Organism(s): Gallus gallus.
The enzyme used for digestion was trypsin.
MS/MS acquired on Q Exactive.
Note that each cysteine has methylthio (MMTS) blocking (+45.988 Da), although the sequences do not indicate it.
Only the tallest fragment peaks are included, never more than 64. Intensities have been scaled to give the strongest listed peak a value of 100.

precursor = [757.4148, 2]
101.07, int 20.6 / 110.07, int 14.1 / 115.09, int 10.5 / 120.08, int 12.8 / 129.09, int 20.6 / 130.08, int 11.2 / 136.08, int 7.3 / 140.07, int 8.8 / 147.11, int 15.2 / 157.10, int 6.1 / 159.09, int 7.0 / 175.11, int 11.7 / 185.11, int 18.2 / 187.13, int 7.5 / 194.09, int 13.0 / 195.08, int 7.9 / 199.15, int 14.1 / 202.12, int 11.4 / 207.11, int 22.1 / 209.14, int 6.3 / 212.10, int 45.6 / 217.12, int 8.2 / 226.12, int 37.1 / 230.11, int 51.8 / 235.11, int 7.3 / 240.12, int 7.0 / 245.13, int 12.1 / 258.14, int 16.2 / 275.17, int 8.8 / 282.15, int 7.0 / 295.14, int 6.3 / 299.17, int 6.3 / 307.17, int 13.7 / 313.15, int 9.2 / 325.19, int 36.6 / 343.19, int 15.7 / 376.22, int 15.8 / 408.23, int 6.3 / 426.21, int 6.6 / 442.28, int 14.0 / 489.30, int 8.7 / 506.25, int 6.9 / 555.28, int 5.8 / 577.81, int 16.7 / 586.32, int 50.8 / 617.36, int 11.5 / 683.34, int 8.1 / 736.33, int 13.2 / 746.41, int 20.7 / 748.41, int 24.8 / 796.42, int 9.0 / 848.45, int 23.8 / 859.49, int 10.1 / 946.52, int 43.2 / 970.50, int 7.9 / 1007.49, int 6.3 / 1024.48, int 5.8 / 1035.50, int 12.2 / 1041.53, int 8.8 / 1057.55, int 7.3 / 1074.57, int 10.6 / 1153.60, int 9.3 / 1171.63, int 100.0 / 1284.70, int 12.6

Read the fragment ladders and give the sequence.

For precursor m/z 757.4148 and charge 2+: neutral mass 1512.815 Da.

Beginning at water plus a proton (19.018), read the y ions from the C-terminus:
y1 147.11: +128.09 = K
y2 275.17: +128.06 = Q
y3 376.22: +101.05 = T
y4 489.30: +113.08 = L/I
y5 617.36: +128.06 = Q
y6 746.41: +129.05 = E
y7 859.49: +113.08 = L/I
y8 946.52: +87.03 = S
y9 1074.57: +128.05 = Q
y10 1171.63: +97.06 = P
y11 1284.70: +113.07 = L/I
How far from the last y ion to MH+? 229.12 = perhaps Q + T (order unknown)

Reading the b ions from the N-terminus, with a proton (1.007) as the start:
b2 230.11: +229.10 = perhaps Q + T (order unknown)
b3 343.19: +113.08 = L/I

These steps get as far as [gap 229.10]LPQSLEQLTQK, leaving the gaps open. Any L could be I.

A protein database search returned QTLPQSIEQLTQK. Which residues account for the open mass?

Gap 229.10 -> QT (229.106)
The whole peptide comes to 1512.815 Da, against 1512.815 measured.

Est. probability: 99%
Annotation: {"y1-NH3": 130.08, "y1": 147.11, "a2": 202.12, "b2-H2O": 212.10, "int PQ": 226.12, "b2": 230.11, "y2": 275.17, "int PQS-H2O": 295.14, "int PQS": 313.15, "b3-H2O": 325.19, "b3": 343.19, "y3": 376.22, "y4": 489.30, "y10-NH3++": 577.81, "y10++": 586.32, "y5": 617.36, "int PQSIEQ": 683.34, "y6": 746.41, "precursor-H2O++": 748.41, "y7": 859.49, "y8": 946.52, "y9-NH3": 1057.55, "y9": 1074.57, "y10-H2O": 1153.60, "y10": 1171.63, "y11": 1284.70}